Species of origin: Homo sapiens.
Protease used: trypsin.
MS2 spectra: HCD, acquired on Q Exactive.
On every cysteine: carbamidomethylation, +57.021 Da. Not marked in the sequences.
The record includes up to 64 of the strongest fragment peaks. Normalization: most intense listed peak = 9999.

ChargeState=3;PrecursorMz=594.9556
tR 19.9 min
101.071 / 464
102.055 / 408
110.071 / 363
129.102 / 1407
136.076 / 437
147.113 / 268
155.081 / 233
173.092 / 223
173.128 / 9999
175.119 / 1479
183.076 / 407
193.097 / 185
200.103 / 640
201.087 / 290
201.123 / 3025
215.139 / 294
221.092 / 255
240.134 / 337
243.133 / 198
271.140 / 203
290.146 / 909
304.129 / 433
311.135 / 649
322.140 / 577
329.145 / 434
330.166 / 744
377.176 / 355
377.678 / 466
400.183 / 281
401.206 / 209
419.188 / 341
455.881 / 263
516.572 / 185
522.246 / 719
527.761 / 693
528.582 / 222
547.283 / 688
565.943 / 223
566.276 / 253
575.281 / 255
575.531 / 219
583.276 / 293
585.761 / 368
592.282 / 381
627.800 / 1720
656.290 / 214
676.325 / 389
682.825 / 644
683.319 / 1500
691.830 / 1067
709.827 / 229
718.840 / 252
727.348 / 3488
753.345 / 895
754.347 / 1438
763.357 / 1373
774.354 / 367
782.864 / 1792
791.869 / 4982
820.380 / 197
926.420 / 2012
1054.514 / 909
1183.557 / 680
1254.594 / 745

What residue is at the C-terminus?
R, arginine.

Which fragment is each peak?
- 175.12: y1
- 290.15: y2
- 419.19: y3
- 547.28: y4
- 676.33: y5
- 763.36: y6
- 926.42: y7
- 1054.51: y8
- 527.76: y8 2+
- 1183.56: y9
- 592.28: y9 2+
- 1254.59: y10
- 627.80: y10 2+
- 691.83: y11 2+
- 727.35: y12 2+
- 791.87: y13 2+
- 565.94: y14 3+
- 201.12: b2
- 330.17: b3
- 401.21: b4
- 683.32: y11-NH3 2+
- 718.84: y12-NH3 2+
- 782.86: y13-H2O 2+
- 583.28: b6-NH3
- 173.13: a2
- 173.09: EA-CO internal
- 183.08: EA-H2O internal
- 200.10: AQ internal
- 201.09: EA internal
- 215.14: LE-CO internal
- 243.13: LE internal
- 271.14: AQA internal
- 311.14: EAQ-H2O internal
- 329.15: EAQ internal
- 400.18: EAQA internal
- 101.07: immonium Q
- 102.06: immonium E
- 136.08: immonium Y
- 566.28: y14 3+ iso1

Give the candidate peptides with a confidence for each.
- SLEAQAEKYSQ(deam)KEDR: 0.99